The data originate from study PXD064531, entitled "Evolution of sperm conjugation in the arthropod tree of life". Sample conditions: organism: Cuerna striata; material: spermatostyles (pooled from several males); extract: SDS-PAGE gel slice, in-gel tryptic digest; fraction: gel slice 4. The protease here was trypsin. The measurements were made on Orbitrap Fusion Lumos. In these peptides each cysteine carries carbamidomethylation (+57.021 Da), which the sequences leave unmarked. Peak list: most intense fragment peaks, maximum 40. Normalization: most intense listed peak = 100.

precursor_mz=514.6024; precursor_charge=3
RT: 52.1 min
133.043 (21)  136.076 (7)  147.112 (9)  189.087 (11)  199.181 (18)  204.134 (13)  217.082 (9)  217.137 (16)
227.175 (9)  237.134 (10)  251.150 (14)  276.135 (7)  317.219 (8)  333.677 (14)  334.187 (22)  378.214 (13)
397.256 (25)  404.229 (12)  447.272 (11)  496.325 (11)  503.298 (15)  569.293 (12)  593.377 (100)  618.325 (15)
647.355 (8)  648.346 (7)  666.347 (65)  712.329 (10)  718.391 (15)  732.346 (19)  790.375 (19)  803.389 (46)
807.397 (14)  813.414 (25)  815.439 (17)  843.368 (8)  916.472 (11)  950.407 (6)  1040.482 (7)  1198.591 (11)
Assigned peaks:
| m/z | ion |
|---|---|
| 147.11 | y(1) |
| 204.13 | y(2) |
| 317.22 | y(3) |
| 647.36 | y(6) |
| 718.39 | y(7) |
| 1198.59 | y(11) |
| 217.14 | a(2) |
| 133.04 | C(cam) immonium |
Ranking:
1. MLVHQSQAGCIIGK: probable, 90%
Modifications: only the fixed ones; Error: -0.0 ppm; Observed mass: 1540.785 Da; Residues the ladder does not order: M1-V3, H4-Q7, G9-I11